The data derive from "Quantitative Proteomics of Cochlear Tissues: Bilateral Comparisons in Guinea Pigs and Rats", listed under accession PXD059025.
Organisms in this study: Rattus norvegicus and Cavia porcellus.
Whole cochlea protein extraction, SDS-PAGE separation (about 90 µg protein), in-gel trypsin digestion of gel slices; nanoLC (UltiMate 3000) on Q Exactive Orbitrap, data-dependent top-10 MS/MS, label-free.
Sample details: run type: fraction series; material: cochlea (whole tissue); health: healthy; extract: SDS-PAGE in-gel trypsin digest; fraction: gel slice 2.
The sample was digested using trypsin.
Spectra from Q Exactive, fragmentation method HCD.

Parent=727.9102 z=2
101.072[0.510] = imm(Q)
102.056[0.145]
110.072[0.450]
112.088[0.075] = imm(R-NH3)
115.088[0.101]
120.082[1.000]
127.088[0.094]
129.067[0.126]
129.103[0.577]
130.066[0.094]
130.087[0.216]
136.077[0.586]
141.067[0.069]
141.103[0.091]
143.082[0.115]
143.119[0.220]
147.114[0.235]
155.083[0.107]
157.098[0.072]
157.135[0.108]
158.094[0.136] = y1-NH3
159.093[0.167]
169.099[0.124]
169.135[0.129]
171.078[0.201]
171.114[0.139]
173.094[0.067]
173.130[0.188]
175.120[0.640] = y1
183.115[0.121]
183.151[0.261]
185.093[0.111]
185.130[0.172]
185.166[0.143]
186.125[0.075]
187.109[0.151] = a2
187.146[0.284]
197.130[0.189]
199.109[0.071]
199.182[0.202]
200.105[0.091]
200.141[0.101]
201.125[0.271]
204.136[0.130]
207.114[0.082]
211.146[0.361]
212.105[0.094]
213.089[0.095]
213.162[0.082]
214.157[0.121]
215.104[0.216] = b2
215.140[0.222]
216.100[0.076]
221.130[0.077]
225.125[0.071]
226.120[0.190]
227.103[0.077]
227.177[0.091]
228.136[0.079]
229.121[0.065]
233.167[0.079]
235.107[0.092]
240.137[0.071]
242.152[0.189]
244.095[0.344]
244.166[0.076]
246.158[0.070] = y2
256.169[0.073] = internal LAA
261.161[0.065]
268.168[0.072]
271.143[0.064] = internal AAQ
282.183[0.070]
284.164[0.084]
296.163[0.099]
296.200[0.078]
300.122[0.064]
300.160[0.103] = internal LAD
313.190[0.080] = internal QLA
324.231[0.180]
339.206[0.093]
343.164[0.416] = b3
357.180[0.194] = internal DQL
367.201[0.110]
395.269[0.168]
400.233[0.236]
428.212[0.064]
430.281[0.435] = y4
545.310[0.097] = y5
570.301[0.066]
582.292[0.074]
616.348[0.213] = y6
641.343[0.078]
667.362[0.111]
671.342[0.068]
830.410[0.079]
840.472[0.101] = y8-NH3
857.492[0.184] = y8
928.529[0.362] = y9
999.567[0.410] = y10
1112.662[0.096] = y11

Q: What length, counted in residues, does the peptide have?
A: A total of 14 residues.

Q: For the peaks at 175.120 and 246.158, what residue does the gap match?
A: gap=71.038; residue=alanine (A); residue mass=71.037

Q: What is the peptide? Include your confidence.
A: VDQLAAQLADLAAR
Conf.: 99%

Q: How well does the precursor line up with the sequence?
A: Computed m/z 727.9017, giving +11.6 ppm error.